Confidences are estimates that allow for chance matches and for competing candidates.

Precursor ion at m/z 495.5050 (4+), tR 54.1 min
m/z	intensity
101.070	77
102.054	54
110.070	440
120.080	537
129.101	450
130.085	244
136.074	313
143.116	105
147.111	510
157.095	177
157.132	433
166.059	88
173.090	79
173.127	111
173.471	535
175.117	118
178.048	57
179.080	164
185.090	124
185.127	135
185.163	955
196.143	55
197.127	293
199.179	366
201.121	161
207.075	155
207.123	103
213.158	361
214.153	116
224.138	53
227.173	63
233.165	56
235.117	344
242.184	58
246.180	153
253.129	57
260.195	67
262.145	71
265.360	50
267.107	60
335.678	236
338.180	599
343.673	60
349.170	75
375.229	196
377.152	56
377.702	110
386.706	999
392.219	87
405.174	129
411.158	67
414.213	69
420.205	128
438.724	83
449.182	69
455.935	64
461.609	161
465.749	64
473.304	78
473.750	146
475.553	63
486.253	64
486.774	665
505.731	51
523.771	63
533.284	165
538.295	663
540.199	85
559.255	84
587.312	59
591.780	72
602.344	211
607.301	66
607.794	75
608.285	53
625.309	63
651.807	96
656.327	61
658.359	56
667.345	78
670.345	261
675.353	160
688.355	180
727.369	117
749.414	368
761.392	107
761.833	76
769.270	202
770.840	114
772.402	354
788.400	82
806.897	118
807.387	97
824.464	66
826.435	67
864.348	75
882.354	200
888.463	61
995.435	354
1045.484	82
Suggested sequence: LVLLNDEHTGDPHYLSR
Estimated probability: 0.99
Formula: C87H135N25O28 | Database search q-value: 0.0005 | Organism: Labeo rohita | Observed mass: 1977.991 Da
Ions assigned: Imm-E = 102.054, Imm-H = 110.070, Imm-Y = 136.074, y1 = 175.117, a2 = 185.163, b2 = 213.158, y2 = 262.145, y5 2+ = 338.180, y9 3+ = 349.170, y3 = 375.229, y6-H2O 2+ = 377.702, y6 2+ = 386.706, internal HTGD = 411.158, internal HYL = 414.213, y4 = 538.295, y10 2+ = 591.780, y5 = 675.353, y13-H2O 2+ = 761.833, y13 2+ = 770.840, y6 = 772.402, y9 = 1045.484

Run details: Sample origin: Labeo rohita. Experimental condition: material: intestine tissue; treatment: vehicle (PBS injection); time: 48 hours post infection. Protease: trypsin. Peptides were fragmented with HCD and the spectra were recorded on Orbitrap Fusion.